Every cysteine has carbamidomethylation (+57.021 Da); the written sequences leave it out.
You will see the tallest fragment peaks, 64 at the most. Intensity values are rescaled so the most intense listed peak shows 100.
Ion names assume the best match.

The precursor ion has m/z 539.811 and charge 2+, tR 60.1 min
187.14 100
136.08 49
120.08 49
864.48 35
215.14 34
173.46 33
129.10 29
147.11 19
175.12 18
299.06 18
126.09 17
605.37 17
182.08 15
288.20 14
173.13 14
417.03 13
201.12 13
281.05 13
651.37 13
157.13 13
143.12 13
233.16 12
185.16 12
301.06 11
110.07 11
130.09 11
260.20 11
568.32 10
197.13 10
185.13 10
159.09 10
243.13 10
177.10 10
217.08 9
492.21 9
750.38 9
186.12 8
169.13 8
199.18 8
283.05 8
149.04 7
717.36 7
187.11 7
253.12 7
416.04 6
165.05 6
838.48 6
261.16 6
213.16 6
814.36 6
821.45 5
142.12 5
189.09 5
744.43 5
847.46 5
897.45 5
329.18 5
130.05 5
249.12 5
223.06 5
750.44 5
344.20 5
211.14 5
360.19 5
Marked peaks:
147.11 y1 +K
260.20 y2 +L
651.37 y5 +YDI
750.44 y6 +V
864.48 y7 +N
215.14 b2 +TI
329.18 b3 +N
129.10 y1-H2O
130.09 y1-NH3
847.46 y7-NH3
197.13 b2-H2O
187.14 a2
492.21 internal-NVYD
136.08 Imm-Y
Peptide: TINVYDILK, probability 99%
PTMs: none
Calculated monoisotopic mass: 1077.6070 Da
Explained intensity: 39%
Observed mass: 1077.607 Da
Order taken from the database: T1-I2, Y5-I7

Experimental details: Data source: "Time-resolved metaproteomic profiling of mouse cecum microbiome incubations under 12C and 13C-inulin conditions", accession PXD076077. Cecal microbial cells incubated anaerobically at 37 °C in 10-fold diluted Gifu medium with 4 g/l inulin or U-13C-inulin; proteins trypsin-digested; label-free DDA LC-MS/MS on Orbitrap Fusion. The proteins underwent trypsin digestion. Spectra were acquired by HCD fragmentation; the instrument was Orbitrap Fusion.